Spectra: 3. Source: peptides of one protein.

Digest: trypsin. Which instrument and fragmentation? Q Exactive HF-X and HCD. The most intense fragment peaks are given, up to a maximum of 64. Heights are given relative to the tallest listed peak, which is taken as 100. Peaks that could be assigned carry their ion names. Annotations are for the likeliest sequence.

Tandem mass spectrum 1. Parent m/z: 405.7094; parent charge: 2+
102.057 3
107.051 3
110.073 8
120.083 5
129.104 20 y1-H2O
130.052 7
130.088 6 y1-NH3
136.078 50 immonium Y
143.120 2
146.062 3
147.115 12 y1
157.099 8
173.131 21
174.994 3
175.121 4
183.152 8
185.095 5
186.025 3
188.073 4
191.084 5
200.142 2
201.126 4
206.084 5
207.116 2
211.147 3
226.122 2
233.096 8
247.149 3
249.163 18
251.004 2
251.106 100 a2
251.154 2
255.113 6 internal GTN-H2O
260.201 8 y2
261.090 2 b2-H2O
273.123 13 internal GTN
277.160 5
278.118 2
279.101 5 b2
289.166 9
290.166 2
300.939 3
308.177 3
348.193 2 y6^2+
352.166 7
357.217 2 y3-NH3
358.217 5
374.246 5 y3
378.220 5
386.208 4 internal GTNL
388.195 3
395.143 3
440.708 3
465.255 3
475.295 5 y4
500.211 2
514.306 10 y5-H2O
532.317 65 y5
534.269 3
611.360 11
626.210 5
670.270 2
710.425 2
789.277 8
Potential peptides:
1) DYGTNLK - 99%

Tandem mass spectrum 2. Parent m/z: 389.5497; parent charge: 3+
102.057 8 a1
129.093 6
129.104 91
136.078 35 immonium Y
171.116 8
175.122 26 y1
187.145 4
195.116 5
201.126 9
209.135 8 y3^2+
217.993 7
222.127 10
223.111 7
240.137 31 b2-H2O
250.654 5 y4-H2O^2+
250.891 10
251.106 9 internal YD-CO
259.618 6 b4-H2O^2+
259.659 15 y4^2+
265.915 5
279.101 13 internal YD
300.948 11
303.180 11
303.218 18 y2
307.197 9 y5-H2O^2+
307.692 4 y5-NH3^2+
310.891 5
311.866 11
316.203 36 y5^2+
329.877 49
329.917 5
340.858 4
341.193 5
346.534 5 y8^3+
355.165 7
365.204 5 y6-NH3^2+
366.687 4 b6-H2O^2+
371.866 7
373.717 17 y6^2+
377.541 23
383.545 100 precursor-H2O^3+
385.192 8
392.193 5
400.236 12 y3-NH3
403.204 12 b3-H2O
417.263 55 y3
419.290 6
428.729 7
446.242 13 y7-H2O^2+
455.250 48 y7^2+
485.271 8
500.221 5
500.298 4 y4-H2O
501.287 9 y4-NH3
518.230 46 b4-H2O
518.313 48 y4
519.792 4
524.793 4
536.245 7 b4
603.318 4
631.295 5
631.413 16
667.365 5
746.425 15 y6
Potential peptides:
1) EKYDLTNKR - 99%

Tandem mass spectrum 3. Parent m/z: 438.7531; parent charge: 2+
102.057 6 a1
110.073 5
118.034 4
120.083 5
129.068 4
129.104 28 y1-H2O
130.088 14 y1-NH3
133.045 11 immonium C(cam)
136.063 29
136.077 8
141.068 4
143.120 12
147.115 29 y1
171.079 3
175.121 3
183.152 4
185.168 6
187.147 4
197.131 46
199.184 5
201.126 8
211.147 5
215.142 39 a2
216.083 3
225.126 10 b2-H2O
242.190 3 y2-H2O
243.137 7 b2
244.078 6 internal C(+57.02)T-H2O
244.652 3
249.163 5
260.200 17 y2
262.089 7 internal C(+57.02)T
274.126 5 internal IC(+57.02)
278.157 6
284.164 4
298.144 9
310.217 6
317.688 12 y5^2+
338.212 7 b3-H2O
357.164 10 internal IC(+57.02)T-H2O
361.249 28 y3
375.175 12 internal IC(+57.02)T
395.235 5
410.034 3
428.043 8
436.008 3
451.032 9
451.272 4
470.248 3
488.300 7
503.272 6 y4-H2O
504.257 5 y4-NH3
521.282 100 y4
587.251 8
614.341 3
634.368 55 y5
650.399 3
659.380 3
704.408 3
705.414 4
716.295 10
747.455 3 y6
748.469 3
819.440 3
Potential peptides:
1) ELIC(+57.02)TLK - 99%

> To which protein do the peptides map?
Glycosyl transferase family 1 domain-containing protein (CNY62_04685, A0A1D2LXV5, Brochothrix thermosphacta).

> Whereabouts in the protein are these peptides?
EKYDLTNKR (208-216), DYGTNLK (226-232), ELICTLK (342-348).

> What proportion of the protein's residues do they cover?
23 of the 891 residues, or 3%.